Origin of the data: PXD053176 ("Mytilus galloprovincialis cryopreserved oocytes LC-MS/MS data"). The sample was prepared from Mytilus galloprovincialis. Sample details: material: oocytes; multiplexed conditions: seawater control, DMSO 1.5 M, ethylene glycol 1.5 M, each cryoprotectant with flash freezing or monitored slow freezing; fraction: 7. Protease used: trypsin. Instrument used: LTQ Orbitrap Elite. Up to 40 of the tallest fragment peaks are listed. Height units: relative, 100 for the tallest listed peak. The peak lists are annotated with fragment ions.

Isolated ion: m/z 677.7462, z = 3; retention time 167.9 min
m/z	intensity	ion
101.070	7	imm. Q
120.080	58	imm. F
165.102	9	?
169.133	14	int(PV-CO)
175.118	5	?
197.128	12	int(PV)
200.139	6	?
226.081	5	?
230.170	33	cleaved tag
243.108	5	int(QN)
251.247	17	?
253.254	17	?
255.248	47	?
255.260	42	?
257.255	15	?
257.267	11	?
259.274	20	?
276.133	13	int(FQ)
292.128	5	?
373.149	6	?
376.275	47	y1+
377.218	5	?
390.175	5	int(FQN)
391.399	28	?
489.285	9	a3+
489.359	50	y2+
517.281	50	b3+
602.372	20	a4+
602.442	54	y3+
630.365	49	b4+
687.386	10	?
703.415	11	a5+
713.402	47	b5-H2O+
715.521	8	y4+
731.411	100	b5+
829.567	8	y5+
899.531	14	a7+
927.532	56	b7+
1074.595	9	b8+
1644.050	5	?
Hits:
1. [TMT6plex]-EGTITPVFQNILLK[TMT6plex]	0.99
Chemical formula: C89[13C]8H161N19[15N]2O25
Intensity explained: 73%
Backbone bonds with an ion: 10 of 13
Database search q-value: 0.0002
From protein: alpha-L-fucosidase (MGAL_10B060485, A0A8B6HR56)
Organism: Mytilus galloprovincialis
Residues the ladder does not order: E1-T3, P6-V7